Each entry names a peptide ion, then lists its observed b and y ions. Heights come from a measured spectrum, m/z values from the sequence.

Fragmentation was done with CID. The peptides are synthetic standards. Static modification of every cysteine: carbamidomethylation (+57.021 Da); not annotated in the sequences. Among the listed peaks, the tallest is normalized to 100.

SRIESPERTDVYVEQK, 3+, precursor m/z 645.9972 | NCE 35
275.171	5	y(2)
478.251	1	b(8)^2
486.267	6	b(4)
503.282	1	y(4)
569.299	5	y(9)^2
573.299	1	b(5)
586.289	27	b(10)^2
635.823	9	b(11)^2
666.346	2	y(5)
682.346	1	y(11)^2
717.355	23	b(12)^2
725.862	10	y(12)^2
765.414	7	y(6)
766.889	32	b(13)^2
790.384	1	y(13)^2
799.394	4	b(7)
831.410	100	b(14)^2
846.926	6	y(14)^2
895.439	35	b(15)^2
981.489	1	y(8)

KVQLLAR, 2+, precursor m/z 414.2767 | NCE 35
175.119	7	y(1)
228.171	8	b(2)
246.156	7	y(2)
291.702	4	b(5)^2
350.229	2	y(6)^2
356.229	3	b(3)
359.240	14	y(3)
469.313	3	b(4)
472.324	29	y(4)
582.397	8	b(5)
600.383	100	y(5)
653.434	4	b(6)
699.451	75	y(6)

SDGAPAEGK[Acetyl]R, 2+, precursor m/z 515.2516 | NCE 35
175.119	2	y(1)
203.066	4	b(2)
260.088	17	b(3)
331.125	31	b(4)
350.193	46	y(6)^2
385.711	2	y(7)^2
402.246	10	y(3)
414.222	6	y(8)^2
428.178	1	b(5)
499.215	2	b(6)
531.289	5	y(4)
602.326	4	y(5)
628.257	4	b(7)
699.378	100	y(6)
827.437	2	y(8)
855.384	1	b(9)

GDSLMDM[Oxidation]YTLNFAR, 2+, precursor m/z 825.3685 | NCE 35
246.156	10	y(2)
260.088	2	b(3)
373.172	6	b(4)
393.224	43	y(3)
504.212	13	b(5)
507.267	100	y(4)
516.253	1	y(8)^2
573.766	1	y(9)^2
619.239	9	b(6)
620.352	65	y(5)
639.286	15	y(10)^2
695.828	29	y(11)^2
721.399	91	y(6)
739.344	22	y(12)^2
766.275	23	b(7)
796.858	9	y(13)^2
884.462	73	y(7)
929.338	30	b(8)
1030.386	21	b(9)
1031.498	41	y(8)
1143.470	37	b(10)
1146.525	99	y(9)
1257.513	20	b(11)
1277.565	59	y(10)
1390.649	2	y(11)
1404.581	16	b(12)
1475.618	11	b(13)
1477.681	1	y(12)

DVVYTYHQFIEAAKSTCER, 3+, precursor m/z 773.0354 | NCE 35
314.171	8	b(3)
390.687	3	y(6)^2
439.706	4	b(7)^2
461.724	7	y(8)^2
464.192	1	y(3)
477.234	2	b(4)
526.245	5	y(9)^2
565.240	7	y(4)
577.269	2	b(9)^2
578.282	2	b(5)
582.788	2	y(10)^2
633.811	2	b(10)^2
652.272	33	y(5)
656.322	4	y(11)^2
698.333	20	b(11)^2
720.351	13	y(12)^2
733.851	2	b(12)^2
741.345	4	b(6)
780.367	9	y(6)
788.880	28	y(13)^2
851.404	7	y(7)
870.412	37	y(14)^2
876.933	1	b(15)^2
878.404	2	b(7)
920.936	72	y(15)^2
1002.468	100	y(16)^2
1006.463	3	b(8)
1007.472	1	b(17)^2
1051.484	28	y(9)
1071.994	1	b(18)^2
1153.531	3	b(9)
1164.568	2	y(10)
1266.615	3	b(10)
1311.636	3	y(11)
1395.658	2	b(11)
1466.695	2	b(12)
1537.732	3	b(13)

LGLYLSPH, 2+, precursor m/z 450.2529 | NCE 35
156.077	11	y(1)
171.113	10	b(2)
253.130	26	y(2)
284.197	33	b(3)
308.658	3	y(5)^2
340.162	52	y(3)
365.200	56	y(6)^2
393.711	8	y(7)^2
453.246	2	y(4)
560.344	66	b(5)
616.309	100	y(5)
647.376	2	b(6)
729.393	29	y(6)
744.429	1	b(7)
786.414	20	y(7)

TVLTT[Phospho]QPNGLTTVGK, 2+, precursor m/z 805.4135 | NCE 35
303.203	4	y(3)
314.207	2	b(3)
404.250	6	y(4)
415.255	4	b(4)
443.753	3	y(9)^2
505.298	16	y(5)
507.783	1	y(10)^2
596.269	4	b(5)
598.290	3	y(11)^2
618.382	7	y(6)
648.813	8	y(12)^2
675.404	16	y(7)
705.355	55	y(13)^2
724.328	19	b(6)
754.890	6	y(14)^2
789.446	8	y(8)
886.499	100	y(9)
935.423	5	b(8)
992.445	4	b(9)
1014.558	15	y(10)
1105.529	3	b(10)
1195.572	8	y(11)
1206.577	2	b(11)
1296.620	9	y(12)
1307.624	1	b(12)
1406.693	6	b(13)
1409.704	3	y(13)
1463.714	3	b(14)

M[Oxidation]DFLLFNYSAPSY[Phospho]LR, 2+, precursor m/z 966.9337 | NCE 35
410.138	9	b(3)
523.222	8	b(4)
531.233	3	y(3)
618.265	5	y(4)
636.306	13	b(5)
715.317	100	y(5)
762.368	1	y(12)^2
783.375	13	b(6)
786.355	31	y(6)
835.903	4	y(13)^2
873.387	40	y(7)
893.416	3	y(14)^2
897.417	11	b(7)
1036.450	23	y(8)
1060.481	12	b(8)
1147.513	9	b(9)
1150.493	33	y(9)
1218.550	20	b(10)
1297.561	37	y(10)
1402.635	2	b(12)
1410.645	18	y(11)
1523.729	4	y(12)
1645.664	2	b(13)
1758.749	2	b(14)